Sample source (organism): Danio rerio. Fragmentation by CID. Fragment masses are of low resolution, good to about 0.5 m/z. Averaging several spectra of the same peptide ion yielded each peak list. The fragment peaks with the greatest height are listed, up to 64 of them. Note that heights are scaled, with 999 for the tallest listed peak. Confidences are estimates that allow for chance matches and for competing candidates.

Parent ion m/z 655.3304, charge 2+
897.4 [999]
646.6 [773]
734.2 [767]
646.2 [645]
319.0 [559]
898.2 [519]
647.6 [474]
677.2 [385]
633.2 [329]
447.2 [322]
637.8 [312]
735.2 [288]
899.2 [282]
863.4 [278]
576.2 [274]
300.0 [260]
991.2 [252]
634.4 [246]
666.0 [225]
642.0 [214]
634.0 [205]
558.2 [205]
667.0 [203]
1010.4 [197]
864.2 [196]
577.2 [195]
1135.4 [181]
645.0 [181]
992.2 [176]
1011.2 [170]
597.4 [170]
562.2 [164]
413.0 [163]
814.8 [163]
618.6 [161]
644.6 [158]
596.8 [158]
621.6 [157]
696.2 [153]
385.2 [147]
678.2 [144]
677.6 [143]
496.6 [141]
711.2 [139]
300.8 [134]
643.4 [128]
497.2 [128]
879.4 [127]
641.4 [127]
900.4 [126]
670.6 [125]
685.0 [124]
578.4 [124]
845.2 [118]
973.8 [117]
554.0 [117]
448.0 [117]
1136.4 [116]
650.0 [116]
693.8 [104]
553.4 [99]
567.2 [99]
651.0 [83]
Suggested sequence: GEIIYTWQGSR (confident)
PTMs: none
Formula: C59H88N16O18
Calculated mass: 1308.6463 Da
Explained intensity: 46%
Bonds covered: 8 of 10
Stretches of unproven order: G1-E2, G9-S10
Ion assignments:
b_3	300.0
y_3	319.0
a_4	385.2
b_4	413.0
y_4	447.2
b_5-H2O	558.2
y_9++	562.2
b_5	576.2
y_5	633.2
prec-H2O++	646.6
b_6	677.2
y_6	734.2
y_6 13C	735.2
b_7	863.4
y_7	897.4
b_8	991.2
b_8 13C	992.2
y_8	1010.4
b_10	1135.4
b_10 13C	1136.4